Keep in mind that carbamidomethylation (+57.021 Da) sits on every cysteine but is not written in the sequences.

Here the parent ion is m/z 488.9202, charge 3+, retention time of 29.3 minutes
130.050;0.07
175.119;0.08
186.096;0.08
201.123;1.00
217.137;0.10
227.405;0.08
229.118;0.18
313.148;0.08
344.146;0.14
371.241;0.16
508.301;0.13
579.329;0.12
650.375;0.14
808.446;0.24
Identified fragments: 175.119 y(1), 201.123 a(2), 229.118 b(2), 344.146 b(3), 371.241 y(3), 508.301 y(4), 650.375 y(6), 808.446 y(8)
Shortlist:
1. DLDLEASAAAHPVR - 99%
Mods: none; Mass error: +1.3 ppm; Protein: Biopolymer transport protein ExbB (exbB, P0ABU8); Position in protein: 223-236; Neutral mass: 1463.739 Da

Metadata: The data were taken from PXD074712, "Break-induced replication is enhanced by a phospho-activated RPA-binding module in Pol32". The study covers Escherichia coli and Saccharomyces cerevisiae. The sample: material: recombinant Trx-Pol32 RBM (aa 248-264) fusion protein expressed in E. coli; treatment: in vitro kinase reaction with TAP-tagged Rim11. Protease: trypsin. The instrument was Orbitrap Exploris 480, and the fragmentation method was HCD.